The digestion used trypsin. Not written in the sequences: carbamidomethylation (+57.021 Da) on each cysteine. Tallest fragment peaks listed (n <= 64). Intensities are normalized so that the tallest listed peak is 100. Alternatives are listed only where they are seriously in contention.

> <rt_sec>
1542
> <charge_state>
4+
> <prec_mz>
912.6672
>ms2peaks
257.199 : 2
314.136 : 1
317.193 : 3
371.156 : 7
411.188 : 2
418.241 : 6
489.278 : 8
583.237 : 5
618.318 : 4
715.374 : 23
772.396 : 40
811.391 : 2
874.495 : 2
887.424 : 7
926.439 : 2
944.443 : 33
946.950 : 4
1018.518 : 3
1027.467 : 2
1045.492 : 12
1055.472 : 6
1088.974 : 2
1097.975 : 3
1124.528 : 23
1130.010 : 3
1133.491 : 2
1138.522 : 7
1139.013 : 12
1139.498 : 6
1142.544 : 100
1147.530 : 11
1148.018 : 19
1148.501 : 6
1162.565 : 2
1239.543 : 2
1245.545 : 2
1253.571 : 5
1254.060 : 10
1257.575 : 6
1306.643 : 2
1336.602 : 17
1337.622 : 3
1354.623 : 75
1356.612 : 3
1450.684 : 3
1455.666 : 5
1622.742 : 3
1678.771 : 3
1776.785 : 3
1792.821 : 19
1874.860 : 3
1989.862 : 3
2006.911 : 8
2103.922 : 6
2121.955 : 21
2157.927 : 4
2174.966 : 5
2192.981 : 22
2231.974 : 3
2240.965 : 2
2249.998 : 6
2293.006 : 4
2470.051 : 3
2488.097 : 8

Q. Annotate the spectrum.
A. 317.193 (y3 +AAR); 418.241 (y4 +T); 489.278 (y5 +A); 618.318 (y6 +E); 715.374 (y7 +P); 772.396 (y8 +G); 887.424 (y9 +D); 944.443 (y10 +G); 1045.492 (y11 +T); 1142.544 (y12 +P); 1257.575 (y13 +D); 1354.623 (y14 +P); 1455.666 (y15 +T); 257.199 (b2 +KK); 874.495 (b8); 1018.518 (b10 +GS); 1162.565 (b12 +GS); 1306.643 (b14 +GS); 1450.684 (b16 +GS); 811.391 (b18++ +GN); 1678.771 (b19 +G); 1792.821 (b20 +N); 2006.911 (b22 +VD); 2121.955 (b23 +D); 2192.981 (b24 +A); 1147.530 (b25++ +T); 1253.571 (b27++ +PD); 926.439 (y10-H2O); 1027.467 (y11-H2O); 1124.528 (y12-H2O); 1239.543 (y13-H2O); 1336.602 (y14-H2O); 1337.622 (y14-NH3); 1874.860 (b21-NH3); 1989.862 (b22-NH3); 2103.922 (b23-H2O); 2174.966 (b24-H2O); 1138.522 (b25-H2O++); 1139.013 (b25-NH3++); 2488.097 (b27-H2O); 314.136 (TPD internal); 371.156 (DPTG internal); 411.188 (TPDP internal); 583.237 (PDPTGD internal)

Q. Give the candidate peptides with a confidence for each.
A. {"KKPTFSNAGSGSGSGSGNGNVDDATPDPTGDGPEATAAR": "99%"}

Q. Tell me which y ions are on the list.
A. y3, y4, y5, y6, y7, y8, y9, y10, y11, y12, y13, y14 and y15.

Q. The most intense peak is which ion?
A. The signal at m/z 1142.544 corresponds to y12, namely the last 12 residues (PTGDGPEATAAR), charge 1+.

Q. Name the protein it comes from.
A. GAT domain-containing protein (SMACR_05377, A0A8S8ZJ66), residues 19 to 57.

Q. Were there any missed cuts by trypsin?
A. Yes; the enzyme missed 1, after K1.